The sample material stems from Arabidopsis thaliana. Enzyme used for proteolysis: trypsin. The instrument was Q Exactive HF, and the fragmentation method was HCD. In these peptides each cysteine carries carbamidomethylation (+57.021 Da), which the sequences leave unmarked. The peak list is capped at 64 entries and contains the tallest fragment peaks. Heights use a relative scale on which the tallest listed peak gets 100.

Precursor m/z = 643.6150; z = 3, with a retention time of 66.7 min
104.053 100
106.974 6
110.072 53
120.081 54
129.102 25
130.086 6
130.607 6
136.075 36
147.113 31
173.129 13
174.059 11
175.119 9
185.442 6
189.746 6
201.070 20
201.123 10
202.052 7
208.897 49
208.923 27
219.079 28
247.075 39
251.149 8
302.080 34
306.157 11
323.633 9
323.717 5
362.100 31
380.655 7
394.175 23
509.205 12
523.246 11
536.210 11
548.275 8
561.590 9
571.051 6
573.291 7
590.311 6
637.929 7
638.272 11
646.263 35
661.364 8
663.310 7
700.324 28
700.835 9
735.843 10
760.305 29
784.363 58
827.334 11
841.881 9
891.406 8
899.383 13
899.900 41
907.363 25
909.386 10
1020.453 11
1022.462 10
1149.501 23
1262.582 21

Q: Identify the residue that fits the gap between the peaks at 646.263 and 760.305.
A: The gap equals 114.042 and corresponds to asparagine (N), which has a residue mass of 114.043.

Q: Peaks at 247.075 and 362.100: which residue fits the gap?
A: The difference is 115.025, which corresponds to aspartate (D), residue mass 115.027.

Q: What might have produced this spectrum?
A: MDDPAHLEIFNHDCSK
ID confidence: 99%

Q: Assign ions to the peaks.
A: {"104.053": "imm(M)", "110.072": "imm(H)", "120.081": "imm(F)", "129.102": "y1-H2O", "130.086": "y1-NH3", "147.113": "y1", "219.079": "a2", "247.075": "b2", "251.149": "int. HL", "306.157": "int. PAH", "323.633": "y5++", "362.100": "b3", "380.655": "y6++", "394.175": "y3", "509.205": "y4", "523.246": "y13+++", "561.590": "y14+++", "637.929": "precursor-NH3+++", "646.263": "y5", "661.364": "int. PAHLEI", "700.324": "y11++", "735.843": "y12++", "760.305": "y6", "784.363": "y13++", "841.881": "y14++", "899.383": "y15++", "907.363": "y7", "909.386": "b8", "1020.453": "y8", "1022.462": "b9", "1149.501": "y9", "1262.582": "y10"}